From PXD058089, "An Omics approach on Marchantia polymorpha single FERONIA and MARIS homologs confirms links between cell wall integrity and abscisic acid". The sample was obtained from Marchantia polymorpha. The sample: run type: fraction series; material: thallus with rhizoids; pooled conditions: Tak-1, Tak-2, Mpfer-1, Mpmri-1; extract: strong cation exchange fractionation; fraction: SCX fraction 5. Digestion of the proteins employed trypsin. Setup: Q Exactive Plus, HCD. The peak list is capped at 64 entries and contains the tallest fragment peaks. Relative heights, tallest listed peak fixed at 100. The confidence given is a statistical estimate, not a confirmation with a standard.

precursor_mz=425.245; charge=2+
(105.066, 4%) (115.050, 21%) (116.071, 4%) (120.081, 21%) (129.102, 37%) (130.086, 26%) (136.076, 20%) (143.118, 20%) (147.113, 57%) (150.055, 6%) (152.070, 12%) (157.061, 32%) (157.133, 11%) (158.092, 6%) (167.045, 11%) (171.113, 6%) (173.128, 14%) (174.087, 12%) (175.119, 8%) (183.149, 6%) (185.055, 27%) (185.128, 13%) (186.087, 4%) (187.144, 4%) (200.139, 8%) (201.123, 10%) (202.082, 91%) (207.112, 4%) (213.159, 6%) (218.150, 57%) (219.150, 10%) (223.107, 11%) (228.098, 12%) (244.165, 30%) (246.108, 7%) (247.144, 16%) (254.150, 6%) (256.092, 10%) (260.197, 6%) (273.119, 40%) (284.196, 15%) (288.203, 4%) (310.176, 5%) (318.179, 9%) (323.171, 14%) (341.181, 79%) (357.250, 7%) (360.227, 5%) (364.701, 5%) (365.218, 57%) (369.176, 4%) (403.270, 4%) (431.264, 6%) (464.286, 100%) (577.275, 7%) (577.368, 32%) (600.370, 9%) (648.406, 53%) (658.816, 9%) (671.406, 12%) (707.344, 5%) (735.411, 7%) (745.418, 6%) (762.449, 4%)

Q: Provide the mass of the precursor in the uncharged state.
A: (m/z − 1.00728) × 2 = 848.475 Da.

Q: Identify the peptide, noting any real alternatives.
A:
1. SNAIVFAK (confidence 0.99)

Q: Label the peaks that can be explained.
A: 120.08 [immonium F], 129.10 [y1-H2O], 130.09 [y1-NH3], 147.11 [y1], 157.13 [internal-AI-CO], 158.09 [internal-NA-CO], 174.09 [a2], 185.06 [b2-NH3], 185.13 [internal-AI], 186.09 [internal-NA], 200.14 [y2-H2O], 201.12 [y2-NH3], 202.08 [b2], 213.16 [internal-IV], 218.15 [y2], 219.15 [internal-VF-CO], 247.14 [internal-VF], 256.09 [b3-NH3], 273.12 [b3], 284.20 [internal-AIV], 318.18 [internal-VFA], 360.23 [internal-IVF], 365.22 [y3], 369.18 [b4-NH3], 431.26 [internal-AIVF], 464.29 [y4], 577.37 [y5], 648.41 [y6], 745.42 [y7-NH3], 762.45 [y7]